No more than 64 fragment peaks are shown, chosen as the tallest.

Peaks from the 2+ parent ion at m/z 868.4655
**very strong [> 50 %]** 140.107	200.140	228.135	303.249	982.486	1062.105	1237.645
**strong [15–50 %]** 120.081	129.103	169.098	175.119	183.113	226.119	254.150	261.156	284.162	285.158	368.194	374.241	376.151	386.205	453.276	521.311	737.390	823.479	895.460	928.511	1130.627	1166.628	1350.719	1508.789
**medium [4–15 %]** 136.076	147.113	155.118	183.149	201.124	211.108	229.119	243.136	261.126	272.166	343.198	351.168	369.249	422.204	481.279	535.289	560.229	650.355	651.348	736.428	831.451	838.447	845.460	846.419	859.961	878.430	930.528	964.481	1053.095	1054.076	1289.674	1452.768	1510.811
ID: NLGTIAK[+56.0262]SGTSEFLNK
Probability: 90%
Runners-up: n/a
Modifications: propionylation on K7 | Formula: C76H126N20O26 | Monoisotopic mass: 1734.9152 Da | Precursor mass error: +0.7 ppm | Explained intensity: 51% | Backbone bonds with an ion: 12 of 15 | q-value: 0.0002 | Source protein: Endoplasmin (HSP90B1, P14625) | Location: 162-177 | Species: Homo sapiens
Annotation: 120.081 imm F; 129.103 y1-H2O; 147.113 y1; 200.140 a2; 211.108 b2-NH3; 228.135 b2; 261.156 y2; 285.158 b3; 343.198 AK[+56.0262]S internal; 368.194 b4-H2O; 369.249 IAK[+56.0262] internal; 374.241 y3; 386.205 b4; 481.279 b5-H2O; 521.311 y4; 535.289 b11-NH3++; 650.355 y5; 736.428 b7-H2O; 737.390 y6; 823.479 b8-H2O; 859.961 precursor-NH3++; 878.430 y8-NH3; 895.460 y8; 964.481 y9-H2O; 982.486 y9; 1237.645 y11; 1350.719 y12; 1508.789 y14

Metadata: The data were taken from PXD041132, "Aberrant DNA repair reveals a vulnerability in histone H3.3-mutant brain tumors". This sample is of Homo sapiens origin. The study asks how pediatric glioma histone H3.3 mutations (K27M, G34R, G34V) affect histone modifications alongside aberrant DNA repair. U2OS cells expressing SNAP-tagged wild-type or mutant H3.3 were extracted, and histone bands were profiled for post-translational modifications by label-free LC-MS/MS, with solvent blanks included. Sample details: strain: U2OS; material: cells (histone gel bands from total extract). Protein cleavage by trypsin. Mass spectrometer Q Exactive HF, fragmentation HCD.